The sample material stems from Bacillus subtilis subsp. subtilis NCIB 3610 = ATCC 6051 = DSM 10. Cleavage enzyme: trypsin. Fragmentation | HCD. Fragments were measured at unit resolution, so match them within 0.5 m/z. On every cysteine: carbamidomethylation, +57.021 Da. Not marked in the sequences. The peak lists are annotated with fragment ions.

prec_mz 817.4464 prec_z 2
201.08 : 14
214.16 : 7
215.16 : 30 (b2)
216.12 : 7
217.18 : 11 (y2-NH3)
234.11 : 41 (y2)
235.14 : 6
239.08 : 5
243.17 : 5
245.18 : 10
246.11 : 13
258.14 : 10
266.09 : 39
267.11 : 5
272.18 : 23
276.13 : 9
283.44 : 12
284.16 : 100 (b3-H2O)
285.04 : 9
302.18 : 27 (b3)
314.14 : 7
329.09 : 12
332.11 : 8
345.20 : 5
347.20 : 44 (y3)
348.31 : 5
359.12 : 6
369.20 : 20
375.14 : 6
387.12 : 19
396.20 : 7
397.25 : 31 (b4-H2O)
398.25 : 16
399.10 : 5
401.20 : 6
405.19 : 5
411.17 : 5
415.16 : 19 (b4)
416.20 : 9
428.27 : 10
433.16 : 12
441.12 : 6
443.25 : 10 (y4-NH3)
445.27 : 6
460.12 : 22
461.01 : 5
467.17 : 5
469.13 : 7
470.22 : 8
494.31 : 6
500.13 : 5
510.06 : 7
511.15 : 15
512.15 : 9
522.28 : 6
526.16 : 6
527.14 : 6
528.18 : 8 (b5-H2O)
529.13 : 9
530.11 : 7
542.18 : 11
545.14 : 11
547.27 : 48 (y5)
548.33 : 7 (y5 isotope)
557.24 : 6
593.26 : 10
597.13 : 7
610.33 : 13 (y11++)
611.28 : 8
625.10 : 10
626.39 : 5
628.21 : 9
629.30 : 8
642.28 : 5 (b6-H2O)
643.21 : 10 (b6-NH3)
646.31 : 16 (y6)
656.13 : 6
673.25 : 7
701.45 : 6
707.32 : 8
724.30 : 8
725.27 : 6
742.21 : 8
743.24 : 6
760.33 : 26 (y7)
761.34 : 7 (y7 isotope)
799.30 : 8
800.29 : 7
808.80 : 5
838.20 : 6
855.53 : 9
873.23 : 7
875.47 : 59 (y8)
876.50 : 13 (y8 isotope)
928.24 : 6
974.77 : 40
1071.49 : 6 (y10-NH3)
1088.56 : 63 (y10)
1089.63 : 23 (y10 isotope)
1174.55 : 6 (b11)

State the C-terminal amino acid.
The residue is lysine (K).

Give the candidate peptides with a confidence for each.
1) ITSIMNVDNVSILSK [99%]

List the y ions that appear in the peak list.
y2, y3, y5, y6, y7, y8, y10 and y11.

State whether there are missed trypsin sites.
There are none.

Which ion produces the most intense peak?
For m/z 284.16, the assignment is b3-H2O: the first 3 residues (ITS), charge 1+ after loss of water.